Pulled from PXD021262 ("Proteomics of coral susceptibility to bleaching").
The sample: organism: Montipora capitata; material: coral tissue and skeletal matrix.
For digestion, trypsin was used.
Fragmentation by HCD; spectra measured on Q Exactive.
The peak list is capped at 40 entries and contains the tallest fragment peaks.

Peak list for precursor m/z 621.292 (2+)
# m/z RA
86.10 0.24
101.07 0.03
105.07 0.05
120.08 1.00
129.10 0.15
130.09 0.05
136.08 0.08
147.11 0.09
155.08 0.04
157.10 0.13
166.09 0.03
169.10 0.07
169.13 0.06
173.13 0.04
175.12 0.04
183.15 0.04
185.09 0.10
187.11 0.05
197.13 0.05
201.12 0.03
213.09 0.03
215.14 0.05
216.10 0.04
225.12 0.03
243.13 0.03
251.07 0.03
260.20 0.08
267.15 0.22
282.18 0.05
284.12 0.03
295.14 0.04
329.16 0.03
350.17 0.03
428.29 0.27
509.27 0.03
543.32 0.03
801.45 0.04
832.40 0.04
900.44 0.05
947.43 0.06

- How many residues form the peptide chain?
  Peptide length = 11 residues.

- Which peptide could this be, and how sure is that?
  FFDSSDDPALK
Confidence: firm, 99%
Lower-ranked matches: -

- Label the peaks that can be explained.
  immonium F 120.08, y4 428.29, immonium L/I 86.10, a2 267.15, y1-18 129.10, internal-DP-28 185.09, y1 147.11, y2 260.20, internal-PA 169.10, y9 947.43, internal-PAL 282.18, y1-17 130.09, y8 832.40, b2 295.14, internal-DP 213.09, internal-DPA 284.12, y5 543.32

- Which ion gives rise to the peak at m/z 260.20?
  m/z 260.20 is labelled y2, which refers to the last 2 residues (LK), charge 1+.